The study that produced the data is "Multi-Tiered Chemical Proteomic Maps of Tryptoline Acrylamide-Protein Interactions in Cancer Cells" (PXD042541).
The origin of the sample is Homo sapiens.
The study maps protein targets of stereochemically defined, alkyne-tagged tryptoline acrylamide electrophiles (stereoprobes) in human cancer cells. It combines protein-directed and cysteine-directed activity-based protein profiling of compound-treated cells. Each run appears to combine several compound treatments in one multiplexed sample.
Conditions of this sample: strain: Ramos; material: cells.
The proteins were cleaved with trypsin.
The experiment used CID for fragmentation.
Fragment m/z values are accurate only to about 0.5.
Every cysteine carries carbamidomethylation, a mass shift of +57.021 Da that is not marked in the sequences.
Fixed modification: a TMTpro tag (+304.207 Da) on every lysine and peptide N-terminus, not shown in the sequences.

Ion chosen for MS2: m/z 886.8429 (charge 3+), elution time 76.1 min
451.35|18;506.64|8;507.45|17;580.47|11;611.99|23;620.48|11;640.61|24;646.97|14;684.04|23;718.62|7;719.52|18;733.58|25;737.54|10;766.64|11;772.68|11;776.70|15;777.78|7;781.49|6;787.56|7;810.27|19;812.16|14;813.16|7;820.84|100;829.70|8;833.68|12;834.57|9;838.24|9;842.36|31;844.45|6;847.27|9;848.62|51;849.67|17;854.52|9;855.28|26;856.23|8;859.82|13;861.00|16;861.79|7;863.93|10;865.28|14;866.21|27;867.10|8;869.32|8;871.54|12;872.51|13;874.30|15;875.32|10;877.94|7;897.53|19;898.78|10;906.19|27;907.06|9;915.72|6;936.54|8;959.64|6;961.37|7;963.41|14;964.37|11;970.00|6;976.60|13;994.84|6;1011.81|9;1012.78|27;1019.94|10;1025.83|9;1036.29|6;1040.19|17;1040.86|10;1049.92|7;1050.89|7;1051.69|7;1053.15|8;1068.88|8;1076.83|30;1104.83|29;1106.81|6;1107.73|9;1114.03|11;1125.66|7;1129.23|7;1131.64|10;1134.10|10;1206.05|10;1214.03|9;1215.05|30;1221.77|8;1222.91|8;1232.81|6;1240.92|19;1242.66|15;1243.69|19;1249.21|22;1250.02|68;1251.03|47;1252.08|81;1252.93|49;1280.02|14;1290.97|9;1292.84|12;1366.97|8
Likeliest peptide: SDLIDQMNASGPIKEK, 99%
Modified residues: only the fixed ones | Formula: C97[13C]21H199N23[15N]6O36S | Precursor error: +7.1 ppm | Cleavages seen: 13 of 15 | Taxon: Homo sapiens | Neutral mass: 2657.507 Da
Fragment assignments:
451.35	y1
507.45	b2
580.47	y2
620.48	b3
646.97	b9(2+)
733.58	b4
776.70	y9(2+)
842.36	y10(2+)
848.62	b5
849.67	b5 isotope
906.19	y11(2+)
959.64	b6-NH3
976.60	b6
994.84	y3-H2O
1012.78	y3
1040.19	b14(2+)
1076.83	y14(2+)
1104.83	b15(2+)
1107.73	b7
1221.77	b8
1222.91	y5
1280.02	y6
1292.84	b9
1366.97	y7